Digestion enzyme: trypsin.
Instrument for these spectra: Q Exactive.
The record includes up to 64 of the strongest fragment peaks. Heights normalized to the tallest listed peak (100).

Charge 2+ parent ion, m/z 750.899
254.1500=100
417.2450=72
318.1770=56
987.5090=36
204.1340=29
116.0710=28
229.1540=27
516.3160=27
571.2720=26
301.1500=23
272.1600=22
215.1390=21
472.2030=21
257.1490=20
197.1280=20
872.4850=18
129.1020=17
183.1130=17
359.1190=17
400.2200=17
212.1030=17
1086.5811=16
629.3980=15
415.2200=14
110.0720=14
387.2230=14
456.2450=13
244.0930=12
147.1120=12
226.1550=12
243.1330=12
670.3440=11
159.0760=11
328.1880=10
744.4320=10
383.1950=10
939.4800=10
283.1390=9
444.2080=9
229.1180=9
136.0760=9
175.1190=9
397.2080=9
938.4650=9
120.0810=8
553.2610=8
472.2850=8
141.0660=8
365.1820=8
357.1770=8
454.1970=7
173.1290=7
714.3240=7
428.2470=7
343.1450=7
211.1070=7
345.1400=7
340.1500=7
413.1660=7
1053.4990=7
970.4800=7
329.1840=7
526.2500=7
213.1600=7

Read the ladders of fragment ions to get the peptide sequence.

Precursor (2+) at m/z 750.899: neutral mass 1499.783 Da.

From the C-terminus, the y series, with water plus one proton (19.018) as its origin:
y1 147.1120: +128.0942 = K
y2 204.1340: +57.0220 = G
y3 318.1770: +114.0430 = N
y4 417.2450: +99.0680 = V
y5 516.3160: +99.0710 = V
y6 629.3980: +113.0820 = L/I
y7 744.4320: +115.0340 = D
y? 872.4850: +128.0530 = perhaps Q, or A + G (order unknown)
y? 987.5090: +115.0240 = D
y? 1086.5811: +99.0721 = V
Gap between the last y ion and the whole peptide (MH+): 414.21 = an unresolved gap

Reading from the N-terminal end, the b series starts at a proton (1.007):
b2 159.0760: +158.0687 = perhaps A + S, or G + T (order unknown)
b3 272.1600: +113.0840 = L/I
b4 415.2200: +143.0600 = E(+14.02)

The steps fix [158.0687 Da]LE(me)VD[128.0530 Da]DLVVNGK, where a mass stands for residues that they leave open. Each L may be isoleucine.

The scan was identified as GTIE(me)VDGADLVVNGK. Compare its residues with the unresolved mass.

Gap 158.0687 -> GT (158.069)
Gap 128.0530 -> GA (128.059)
Total: 1499.783 Da calculated, 1499.783 Da from the precursor.

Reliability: good
Explained peaks: 254.1500 = b(3)-H2O, 417.2450 = y(4), 318.1770 = y(3), 987.5090 = y(10), 204.1340 = y(2), 229.1540 = IE(me)-CO internal, 516.3160 = y(5), 301.1500 = y(3)-NH3, 272.1600 = b(3), 215.1390 = TI internal, 257.1490 = IE(me) internal, 197.1280 = TI-H2O internal, 872.4850 = y(9), 129.1020 = y(1)-H2O, 359.1190 = DGAD internal, 400.2200 = y(4)-NH3, 1086.5811 = y(11), 629.3980 = y(6), 415.2200 = b(4), 387.2230 = a(4), 244.0930 = DGA internal, 147.1120 = y(1), 243.1330 = E(me)V internal, 159.0760 = b(2), 328.1880 = DLV internal, 744.4320 = y(7), 229.1180 = DL internal, 397.2080 = b(4)-H2O, 141.0660 = b(2)-H2O, 357.1770 = GADL internal, 970.4800 = y(10)-NH3, 213.1600 = LV internal